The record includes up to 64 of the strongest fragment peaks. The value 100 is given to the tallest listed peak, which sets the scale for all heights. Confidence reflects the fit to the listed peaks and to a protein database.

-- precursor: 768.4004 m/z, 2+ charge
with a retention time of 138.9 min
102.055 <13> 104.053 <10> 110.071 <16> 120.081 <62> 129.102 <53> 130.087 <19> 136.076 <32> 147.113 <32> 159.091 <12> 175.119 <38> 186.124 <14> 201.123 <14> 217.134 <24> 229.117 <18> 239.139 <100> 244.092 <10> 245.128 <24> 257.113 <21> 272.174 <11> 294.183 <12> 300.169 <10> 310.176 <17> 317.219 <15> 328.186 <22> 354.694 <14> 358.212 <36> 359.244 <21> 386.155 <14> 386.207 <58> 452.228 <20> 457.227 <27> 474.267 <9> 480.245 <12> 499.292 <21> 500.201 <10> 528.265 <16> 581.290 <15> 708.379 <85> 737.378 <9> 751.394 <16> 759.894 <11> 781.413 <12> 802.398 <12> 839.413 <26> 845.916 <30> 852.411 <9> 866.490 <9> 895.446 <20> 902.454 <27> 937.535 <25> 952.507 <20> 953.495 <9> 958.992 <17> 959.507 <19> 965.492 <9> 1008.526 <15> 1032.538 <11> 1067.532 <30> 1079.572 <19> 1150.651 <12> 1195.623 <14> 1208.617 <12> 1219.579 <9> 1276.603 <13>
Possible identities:
1. (+27.99)-LSVEALNSLTGEFK	60%
2. LS(+27.99)VEALNSLTGEFK	25%
Protein: Creatine kinase M-type (Ckm, P07310)
Protein positions: 157-170
Organism: Mus musculus
Neutral mass: 1534.786 Da
What each peak is for the first candidate: 102.055 imm(E), 120.081 imm(F), 129.102 y1-H2O, 130.087 y1-NH3, 147.113 y1, 201.123 a2, 229.117 b2, 294.183 y2, 310.176 b3-H2O, 328.186 b3, 457.227 b4, 480.245 y4, 528.265 b5, 581.290 y5, 737.378 b7-H2O, 759.894 prec-NH3^2+, 781.413 y7, 895.446 y8, 1008.526 y9, 1079.572 y10, 1208.617 y11

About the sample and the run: Organism: Mus musculus. Sample conditions: genotype: wild type; material: heart; extract: integral membrane fraction (carbonate-extracted); time: adult. Digestion protease: trypsin.